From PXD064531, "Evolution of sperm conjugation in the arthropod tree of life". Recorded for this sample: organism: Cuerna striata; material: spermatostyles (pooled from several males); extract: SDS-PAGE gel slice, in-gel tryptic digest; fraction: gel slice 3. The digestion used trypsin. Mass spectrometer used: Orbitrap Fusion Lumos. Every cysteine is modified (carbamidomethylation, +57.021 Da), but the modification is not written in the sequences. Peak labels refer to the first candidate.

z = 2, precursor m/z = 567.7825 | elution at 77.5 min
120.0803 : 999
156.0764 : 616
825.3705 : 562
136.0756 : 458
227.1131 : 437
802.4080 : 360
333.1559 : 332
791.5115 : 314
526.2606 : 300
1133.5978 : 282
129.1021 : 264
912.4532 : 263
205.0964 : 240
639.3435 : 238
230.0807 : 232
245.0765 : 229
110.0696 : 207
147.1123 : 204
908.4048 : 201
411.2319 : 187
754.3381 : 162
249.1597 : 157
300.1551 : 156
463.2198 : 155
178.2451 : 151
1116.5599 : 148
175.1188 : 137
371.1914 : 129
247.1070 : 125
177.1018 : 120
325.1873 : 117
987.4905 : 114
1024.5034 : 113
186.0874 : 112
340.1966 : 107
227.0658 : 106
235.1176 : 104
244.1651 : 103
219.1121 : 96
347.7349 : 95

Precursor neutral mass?
Result 1133.550 Da; calc: (m/z − 1.00728) × 2.

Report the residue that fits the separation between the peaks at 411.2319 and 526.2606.
The gap comes to 115.0287. The residue that fits is aspartate (D), residue mass 115.0269.

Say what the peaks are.
- 156.0764: y1 +H
- 227.1131: y2 +A
- 340.1966: y3 +L
- 411.2319: y4 +A
- 526.2606: y5 +D
- 639.3435: y6 +I
- 802.4080: y7 +Y
- 987.4905: y9 +GQ
- 205.0964: b2 +FG
- 333.1559: b3 +Q
- 912.4532: y8-H2O
- 177.1018: a2
- 186.0874: internal-GQ
- 300.1551: internal-IDA
- 371.1914: internal-DALA
- 463.2198: internal-YIDA
- 110.0696: immonium H
- 120.0803: immonium F
- 136.0756: immonium Y

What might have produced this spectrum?
FGQYIDALAH (confidence 99%)

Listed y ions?
y1, y2, y3, y4, y5, y6, y7 and y9.

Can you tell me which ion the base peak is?
The peak at m/z 120.0803 belongs to immonium F, i.e. the immonium ion of phenylalanine.

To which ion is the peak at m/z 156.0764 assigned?
The peak at m/z 156.0764 is assigned to y1, which represents the last residue (H), charge 1+.